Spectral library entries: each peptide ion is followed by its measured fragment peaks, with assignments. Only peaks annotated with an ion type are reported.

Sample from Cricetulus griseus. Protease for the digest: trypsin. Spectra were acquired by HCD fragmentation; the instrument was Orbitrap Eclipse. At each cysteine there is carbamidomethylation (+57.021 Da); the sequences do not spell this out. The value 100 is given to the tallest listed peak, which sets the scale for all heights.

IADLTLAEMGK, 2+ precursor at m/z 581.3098
(129.102, 30)(y1-H2O) (130.087, 17)(y1-NH3)
(147.112, 22)(y1) (157.133, 78)(a2)
(185.128, 68)(b2) (204.134, 22)(y2)
(215.138, 12)(internal LT) (300.155, 69)(b3)
(330.167, 9)(internal DLT) (335.174, 31)(y3)
(464.218, 15)(y4) (535.251, 38)(y5)
(648.339, 36)(y6) (749.384, 71)(y7)
(862.467, 22)(y8) (977.494, 100)(y9)
(1048.535, 64)(y10)
Conf.: near certain

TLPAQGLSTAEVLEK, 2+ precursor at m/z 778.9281
(169.097, 17)(internal PA) (187.144, 30)(a2)
(200.103, 2)(internal AQ) (215.139, 10)(b2)
(258.143, 4)(y2-H2O) (276.153, 5)(y2)
(297.155, 26)(internal PAQ) (299.172, 2)(internal QGL)
(312.192, 2)(b3) (354.177, 8)(internal PAQG)
(389.239, 6)(y3) (467.261, 8)(internal PAQGL)
(488.307, 5)(y4) (554.289, 3)(internal PAQGLS)
(578.814, 10)(y11-H2O++) (587.817, 6)(y11++)
(617.351, 3)(y5) (662.854, 6)(y13-H2O++)
(663.352, 11)(y13-NH3++) (671.362, 2)(y6-NH3)
(671.862, 100)(y13++) (688.382, 6)(y6)
(728.405, 2)(y14++) (789.430, 10)(y7)
(876.464, 28)(y8) (989.554, 9)(y9)
(1046.568, 39)(y10) (1157.599, 8)(y11-NH3)
(1174.629, 16)(y11) (1245.671, 13)(y12)
(1342.715, 22)(y13)
Conf.: near certain